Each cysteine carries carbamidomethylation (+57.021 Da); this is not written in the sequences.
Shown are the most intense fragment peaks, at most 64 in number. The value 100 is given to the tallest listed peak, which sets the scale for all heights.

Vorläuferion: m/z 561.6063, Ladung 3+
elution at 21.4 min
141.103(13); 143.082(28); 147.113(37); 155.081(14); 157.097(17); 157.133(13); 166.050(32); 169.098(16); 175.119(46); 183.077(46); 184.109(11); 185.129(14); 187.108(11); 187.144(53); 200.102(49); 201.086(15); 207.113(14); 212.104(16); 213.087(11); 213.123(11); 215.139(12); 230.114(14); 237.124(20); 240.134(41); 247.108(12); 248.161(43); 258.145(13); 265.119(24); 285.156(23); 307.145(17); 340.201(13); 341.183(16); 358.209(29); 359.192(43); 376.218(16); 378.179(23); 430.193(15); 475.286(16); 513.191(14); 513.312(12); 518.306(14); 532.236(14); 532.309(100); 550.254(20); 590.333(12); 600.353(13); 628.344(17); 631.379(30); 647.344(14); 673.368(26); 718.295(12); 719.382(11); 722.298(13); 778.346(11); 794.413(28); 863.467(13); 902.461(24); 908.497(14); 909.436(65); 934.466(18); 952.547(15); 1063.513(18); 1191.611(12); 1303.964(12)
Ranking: {"AQYEKEGDMVGVQTK": "high"}
Modifications: none; Monoisotopic mass: 1681.7981 Da; Mass error: -0.6 ppm; Backbone bonds with an ion: 10 of 14; Protein: Mitochondrial fission 1 protein (MMYC01_200989, A0A175WEE6); Species: Madurella mycetomatis
Fragment matches: 147.113 y1; 183.077 b2-NH3; 200.102 b2; 248.161 y2; 258.145 y5-NH3 2+; 285.156 internal-GVQ; 358.209 y3-H2O; 359.192 y3-NH3; 376.218 y3; 430.193 internal-KEGD; 475.286 y4; 532.309 y5; 550.254 internal-YEKE; 631.379 y6; 934.466 y9; 1063.513 y10; 1191.611 y11

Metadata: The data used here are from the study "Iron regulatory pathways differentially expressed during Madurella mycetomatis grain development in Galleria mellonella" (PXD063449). The biological material was derived from Madurella mycetomatis. Sample conditions: strain: MM55; material: mycelia; treatment: iron limitation; time: 7 days; medium: iron-deplete yeast nitrogen base with glucose and glutamine, pH 6.5; extract: SDS lysate, FASP tryptic digest. Peptides were produced with trypsin as the protease. Fragmentation was carried out by HCD, with Q Exactive as the instrument.